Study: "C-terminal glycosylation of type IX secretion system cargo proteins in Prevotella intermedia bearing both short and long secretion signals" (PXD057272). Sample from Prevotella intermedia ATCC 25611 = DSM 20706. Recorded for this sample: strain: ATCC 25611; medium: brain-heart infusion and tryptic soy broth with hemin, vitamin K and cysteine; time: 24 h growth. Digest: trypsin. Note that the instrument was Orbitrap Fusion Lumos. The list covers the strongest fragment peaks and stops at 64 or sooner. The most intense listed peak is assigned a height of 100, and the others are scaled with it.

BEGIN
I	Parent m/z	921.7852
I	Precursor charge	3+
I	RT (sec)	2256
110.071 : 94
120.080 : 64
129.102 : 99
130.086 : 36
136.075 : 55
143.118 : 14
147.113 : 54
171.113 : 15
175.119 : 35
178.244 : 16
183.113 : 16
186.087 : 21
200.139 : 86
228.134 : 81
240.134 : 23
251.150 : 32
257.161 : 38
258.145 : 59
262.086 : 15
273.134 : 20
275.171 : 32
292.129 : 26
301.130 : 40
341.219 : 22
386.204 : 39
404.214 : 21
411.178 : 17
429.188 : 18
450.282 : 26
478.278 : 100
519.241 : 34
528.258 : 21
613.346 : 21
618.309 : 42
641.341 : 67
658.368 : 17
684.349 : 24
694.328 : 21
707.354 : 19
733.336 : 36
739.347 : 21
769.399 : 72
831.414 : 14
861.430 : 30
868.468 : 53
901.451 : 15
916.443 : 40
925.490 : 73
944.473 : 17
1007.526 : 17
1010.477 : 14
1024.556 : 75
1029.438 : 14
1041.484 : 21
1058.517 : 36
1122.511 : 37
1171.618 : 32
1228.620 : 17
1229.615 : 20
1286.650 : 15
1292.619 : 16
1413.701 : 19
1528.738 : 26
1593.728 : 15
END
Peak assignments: 147.113 (y1+); 275.171 (y2+); 404.214 (y3+); 519.241 (y4+); 618.309 (y5+); 733.336 (y6+); 861.430 (y7+); 1122.511 (y9+); 1292.619 (y11+); 739.347 (y13++); 228.134 (b2+); 341.219 (b3+); 478.278 (b4+); 641.341 (b5+); 769.399 (b6+); 868.468 (b7+); 925.490 (b8+); 1024.556 (b9+); 1171.618 (b10+); 1286.650 (b11+); 129.102 (y1-H2O+); 130.086 (y1-NH3+); 257.161 (y2-H2O+); 258.145 (y2-NH3+); 386.204 (y3-H2O+); 944.473 (y8-CH4SO+); 1058.517 (y9-CH4SO+); 1228.620 (y11-CH4SO+); 1413.701 (y13-CH4SO+); 707.354 (y13-CH4SO++); 1007.526 (b9-NH3+); 200.139 (a2+); 450.282 (a4+); 613.346 (a5+); 143.118 (int GI-CO); 171.113 (int GI); 186.087 (int GQ); 251.150 (int LH); 262.086 (int NM(ox)); 273.134 (int HY-CO); 292.129 (int YQ); 301.130 (int HY); 429.188 (int HYQ); 528.258 (int HYQV); 110.071 (imm(H)); 120.080 (imm(F)); 136.075 (imm(Y)); 1229.615 (y11-CH4SO+ 13C)
Hits:
- NLLHYQVGVFN(deam)GQGINM(ox)KDVDEQK | confident
Modified residues: deamidation on N11 and oxidation on M17; Theoretical neutral mass: 2762.3334 Da; Precursor error: +0.1 ppm; Matched intensity: 85%; Neutral mass: 2762.334 Da